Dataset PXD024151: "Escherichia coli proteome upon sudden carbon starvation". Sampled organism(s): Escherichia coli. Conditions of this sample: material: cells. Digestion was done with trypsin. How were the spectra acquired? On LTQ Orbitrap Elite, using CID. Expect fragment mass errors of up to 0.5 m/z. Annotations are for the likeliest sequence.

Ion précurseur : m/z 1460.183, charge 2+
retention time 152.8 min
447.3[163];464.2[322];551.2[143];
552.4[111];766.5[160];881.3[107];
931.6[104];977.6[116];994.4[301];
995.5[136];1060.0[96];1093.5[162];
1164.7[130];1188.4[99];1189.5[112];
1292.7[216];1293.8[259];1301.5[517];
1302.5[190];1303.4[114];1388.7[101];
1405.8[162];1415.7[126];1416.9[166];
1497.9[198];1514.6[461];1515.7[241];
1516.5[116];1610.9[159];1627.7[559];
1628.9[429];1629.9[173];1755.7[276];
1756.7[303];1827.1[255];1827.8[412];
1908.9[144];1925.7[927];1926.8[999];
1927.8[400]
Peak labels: 464.2 = y4 | 551.2 = y5 | 766.5 = y7 | 881.3 = y8 | 994.4 = y9 | 1093.5 = y10 | 1164.7 = y11 | 1292.7 = y12 | 1405.8 = y13 | 931.6 = b8 | 1188.4 = b11 | 1301.5 = b12 | 1415.7 = b13 | 1514.6 = b14 | 1627.7 = b15 | 1755.7 = b16 | 1827.1 = b17 | 1925.7 = b18 | 447.3 = y4-NH3 | 1388.7 = y13-NH3 | 1610.9 = b15-NH3 | 1908.9 = b18-NH3 | 995.5 = y9 isotope | 1302.5 = b12 isotope | 1515.7 = b14 isotope | 1628.9 = b15 isotope | 1756.7 = b16 isotope | 1926.8 = b18 isotope
Peptide call: YATDDNNHEGALNVIQAVLDNTSPFNS, almost certain
Modifications: none
Molecular formula: C124H187N35O47
Cleavages seen: 13 of 26
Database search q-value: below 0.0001
Protein: Sugar phosphatase YbiV (ybiV, P75792)
Stretches of unproven order: Y1-H8, E9-A11, N21-T22, P24-S27